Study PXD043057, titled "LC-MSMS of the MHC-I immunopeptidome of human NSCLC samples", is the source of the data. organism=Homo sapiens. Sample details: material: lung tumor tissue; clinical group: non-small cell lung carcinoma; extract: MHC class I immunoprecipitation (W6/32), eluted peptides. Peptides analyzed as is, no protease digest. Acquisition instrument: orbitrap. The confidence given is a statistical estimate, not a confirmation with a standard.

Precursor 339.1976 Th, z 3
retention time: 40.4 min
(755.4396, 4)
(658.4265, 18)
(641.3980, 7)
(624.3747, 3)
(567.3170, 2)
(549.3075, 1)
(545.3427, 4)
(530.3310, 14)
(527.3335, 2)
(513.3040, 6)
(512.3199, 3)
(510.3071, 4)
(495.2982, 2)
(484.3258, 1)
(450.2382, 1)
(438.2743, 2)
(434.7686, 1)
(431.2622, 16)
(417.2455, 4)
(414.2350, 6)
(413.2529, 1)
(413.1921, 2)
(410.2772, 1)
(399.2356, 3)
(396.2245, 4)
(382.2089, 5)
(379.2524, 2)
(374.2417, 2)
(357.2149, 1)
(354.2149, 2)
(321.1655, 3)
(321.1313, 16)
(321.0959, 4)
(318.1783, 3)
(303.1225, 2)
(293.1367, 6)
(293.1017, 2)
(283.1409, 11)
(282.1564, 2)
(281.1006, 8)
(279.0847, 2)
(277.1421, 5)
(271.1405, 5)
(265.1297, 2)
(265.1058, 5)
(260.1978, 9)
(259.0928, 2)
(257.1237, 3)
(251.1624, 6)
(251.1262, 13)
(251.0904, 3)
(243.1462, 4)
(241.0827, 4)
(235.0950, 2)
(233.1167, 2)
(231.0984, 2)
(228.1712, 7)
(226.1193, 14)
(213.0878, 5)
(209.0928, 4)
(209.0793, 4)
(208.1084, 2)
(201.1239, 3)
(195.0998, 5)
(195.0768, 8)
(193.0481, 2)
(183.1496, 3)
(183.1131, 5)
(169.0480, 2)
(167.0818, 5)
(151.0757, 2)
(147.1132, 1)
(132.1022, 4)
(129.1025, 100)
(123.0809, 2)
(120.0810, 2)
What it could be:
1. EEVKVGNKL - 99%
Formula: C44H78N12O15
Theoretical neutral mass: 1014.5710 Da
Error: +0.0 ppm
Share of listed intensity explained: 24%
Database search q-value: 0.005
From protein: Septin-8 (SEPTIN8, Q92599)
Protein positions: 244-252
Stretches of unproven order: none
Assignments:
  132.1022 y1
  260.1978 y2
  374.2417 y3
  431.2622 y4
  530.3310 y5
  658.4265 y6
  379.2524 y7++
  259.0928 b2
  357.2149 y3-NH3
  413.2529 y4-H2O
  414.2350 y4-NH3
  513.3040 y5-NH3
  641.3980 y6-NH3
  434.7686 y8-H2O++
  241.0827 b2-H2O
  567.3170 b5-H2O
  231.0984 a2
  271.1405 VGN internal
  399.2356 KVGN internal